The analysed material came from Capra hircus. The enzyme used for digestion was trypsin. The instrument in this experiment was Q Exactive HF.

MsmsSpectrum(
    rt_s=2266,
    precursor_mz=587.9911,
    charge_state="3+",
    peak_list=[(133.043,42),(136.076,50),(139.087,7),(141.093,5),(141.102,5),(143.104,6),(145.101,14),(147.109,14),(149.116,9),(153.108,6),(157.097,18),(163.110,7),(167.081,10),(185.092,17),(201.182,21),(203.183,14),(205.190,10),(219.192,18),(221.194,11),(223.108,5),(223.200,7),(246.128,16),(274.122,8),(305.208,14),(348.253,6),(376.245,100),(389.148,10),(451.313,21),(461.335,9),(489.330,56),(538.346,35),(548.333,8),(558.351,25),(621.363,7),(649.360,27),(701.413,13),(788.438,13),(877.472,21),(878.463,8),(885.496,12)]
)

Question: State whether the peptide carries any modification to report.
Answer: Yes (an iTRAQ 8-plex tag on the N-terminus, carbamidomethylation on C3 and an iTRAQ 8-plex tag on K10).

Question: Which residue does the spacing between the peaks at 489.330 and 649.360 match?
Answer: The two peaks differ by 160.030; this matches cysteine (C) with carbamidomethylation, residue mass 160.031.

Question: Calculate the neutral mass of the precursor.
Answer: 1760.951 Da, which is the difference m/z − 1.00728 multiplied by 3.

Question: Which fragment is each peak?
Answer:
- y1, 451.313
- y2, 538.346
- y3, 701.413
- y4, 788.438
- y5, 885.496
- b1, 376.245
- b2, 489.330
- b3, 649.360
- b5, 877.472
- a1, 348.253
- a2, 461.335
- a3, 621.363
- internal-PS-28, 157.097
- internal-PS-18, 167.081
- internal-PS, 185.092
- internal-IC(+57.02), 274.122
- internal-C(+57.02)ID, 389.148
- immonium C(cam), 133.043
- immonium Y, 136.076
- tag ion, 305.208

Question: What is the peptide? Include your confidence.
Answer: (+304.21)-AIC(+57.02)IDPSYSK(+304.21)
Probability correct: 0.99

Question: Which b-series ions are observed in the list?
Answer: b1, b2, b3 and b5.

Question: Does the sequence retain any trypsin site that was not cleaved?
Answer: There are none.